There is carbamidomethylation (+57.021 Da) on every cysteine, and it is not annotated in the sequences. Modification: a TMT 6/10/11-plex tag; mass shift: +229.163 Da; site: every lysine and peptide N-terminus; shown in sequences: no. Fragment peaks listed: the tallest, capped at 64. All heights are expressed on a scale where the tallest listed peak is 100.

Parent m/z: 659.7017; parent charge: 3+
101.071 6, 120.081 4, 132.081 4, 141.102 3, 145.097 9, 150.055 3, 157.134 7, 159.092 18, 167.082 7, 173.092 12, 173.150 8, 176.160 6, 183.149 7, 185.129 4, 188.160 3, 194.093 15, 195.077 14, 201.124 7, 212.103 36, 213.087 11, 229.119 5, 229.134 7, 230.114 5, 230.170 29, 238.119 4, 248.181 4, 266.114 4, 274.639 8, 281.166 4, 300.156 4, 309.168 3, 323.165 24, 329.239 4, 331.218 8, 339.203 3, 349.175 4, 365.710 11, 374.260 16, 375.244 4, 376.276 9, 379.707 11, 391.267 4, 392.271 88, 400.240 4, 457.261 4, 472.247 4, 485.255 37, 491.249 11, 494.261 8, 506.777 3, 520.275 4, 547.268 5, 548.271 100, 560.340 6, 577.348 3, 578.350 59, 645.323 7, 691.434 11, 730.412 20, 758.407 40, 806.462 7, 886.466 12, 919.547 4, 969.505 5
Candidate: TCGPLQTALDLW[+15.9949]K
How sure: probable
Modifications: oxidation on W12
Formula: C83[13C]8H147N19[15N]2O25S
Calculated monoisotopic mass: 1976.0807 Da
Intensity explained: 46%
Cleavages seen: 11 of 12
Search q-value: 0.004
Protein: Ribulose bisphosphate carboxylase large chain (rbcL, Q4G3F4)
Residues: 454-466
Assigned peaks:
101.071  imm(Q)
159.092  imm(W)
230.170  intact tag
281.166  y(2)-NH3++
300.156  ALD internal
331.218  b(1)
339.203  PLQ internal
376.276  y(1)
491.249  b(2)
520.275  a(3)
548.271  b(3)
560.340  y(2)-H2O
578.350  y(2)
645.323  b(4)
691.434  y(3)
730.412  a(5)
758.407  b(5)
806.462  y(4)
886.466  b(6)
919.547  y(5)
969.505  b(7)-H2O

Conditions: The sample under study is from Emiliania huxleyi. Protease used: trypsin. The fragmentation method was HCD, and the measurements were made on Q Exactive HF.